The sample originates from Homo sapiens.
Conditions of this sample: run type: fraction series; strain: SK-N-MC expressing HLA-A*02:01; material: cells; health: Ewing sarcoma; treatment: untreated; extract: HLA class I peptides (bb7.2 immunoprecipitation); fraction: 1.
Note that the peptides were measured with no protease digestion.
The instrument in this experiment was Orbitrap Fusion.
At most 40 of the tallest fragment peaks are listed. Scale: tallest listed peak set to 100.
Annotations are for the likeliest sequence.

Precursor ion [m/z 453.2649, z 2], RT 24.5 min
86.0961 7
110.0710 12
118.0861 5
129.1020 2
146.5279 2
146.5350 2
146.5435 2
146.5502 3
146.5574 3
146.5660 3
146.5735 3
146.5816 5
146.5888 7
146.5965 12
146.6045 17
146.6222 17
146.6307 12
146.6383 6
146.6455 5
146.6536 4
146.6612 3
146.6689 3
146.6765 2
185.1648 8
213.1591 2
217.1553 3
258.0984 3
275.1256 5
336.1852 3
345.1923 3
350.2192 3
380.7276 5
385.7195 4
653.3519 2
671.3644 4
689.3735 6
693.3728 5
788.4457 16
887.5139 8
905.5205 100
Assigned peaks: 118.0861 -> y1 +V; 217.1553 -> y2 +V; 693.3728 -> y6; 213.1591 -> b2 +VI; 350.2192 -> b3 +H; 689.3735 -> b6 +HTT; 345.1923 -> b6 2+; 788.4457 -> b7 +V; 671.3644 -> b6-H2O; 336.1852 -> b6-H2O 2+; 385.7195 -> b7-H2O 2+; 185.1648 -> a2; 905.5205 -> precursor; 86.0961 -> Imm-L/I; 110.0710 -> Imm-H
Call: VIHHTTVV [fairly confident, 95%]
Molecular formula: C41H68N12O11
Precursor mass error: +2.4 ppm
Bonds covered: 4 of 7
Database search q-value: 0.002
Order not shown by the fragments: V1-I2, H4-T6